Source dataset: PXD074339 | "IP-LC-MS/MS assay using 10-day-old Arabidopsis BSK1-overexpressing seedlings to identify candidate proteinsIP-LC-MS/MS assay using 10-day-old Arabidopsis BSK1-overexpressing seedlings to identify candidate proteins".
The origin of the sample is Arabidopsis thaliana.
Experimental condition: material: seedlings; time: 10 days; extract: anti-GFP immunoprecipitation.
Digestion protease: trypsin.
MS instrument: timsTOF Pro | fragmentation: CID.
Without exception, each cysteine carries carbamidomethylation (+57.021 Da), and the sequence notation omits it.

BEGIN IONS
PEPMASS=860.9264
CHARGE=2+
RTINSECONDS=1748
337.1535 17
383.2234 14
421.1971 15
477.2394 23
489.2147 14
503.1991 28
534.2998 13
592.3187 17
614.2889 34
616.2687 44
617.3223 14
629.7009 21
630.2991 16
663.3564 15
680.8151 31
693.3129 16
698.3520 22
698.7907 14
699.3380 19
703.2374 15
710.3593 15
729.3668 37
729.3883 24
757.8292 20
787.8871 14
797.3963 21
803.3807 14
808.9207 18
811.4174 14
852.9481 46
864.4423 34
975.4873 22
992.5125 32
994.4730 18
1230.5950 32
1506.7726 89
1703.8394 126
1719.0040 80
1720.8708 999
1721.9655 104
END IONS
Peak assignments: {"477.2394": "y4", "614.2889": "y5 +H", "864.4423": "y7 +HL", "992.5125": "y8 +Q", "1506.7726": "y12", "503.1991": "b4", "616.2687": "b5 +L", "729.3668": "b6 +L", "994.4730": "b8 +QH", "787.8871": "b13(2+)", "710.3593": "y6-NH3", "975.4873": "y8-NH3", "1720.8708": "prec"}
Suggested sequence: VDCQLLQHLHSENK [99%]
Monoisotopic mass: 1719.8363 Da
Precursor mass error: +1.2 ppm
Bond coverage: 9 of 13
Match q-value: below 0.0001
Precursor neutral mass: 1719.838 Da
Residues whose order the peaks leave open: V1-D2, C3-Q4, S11-N13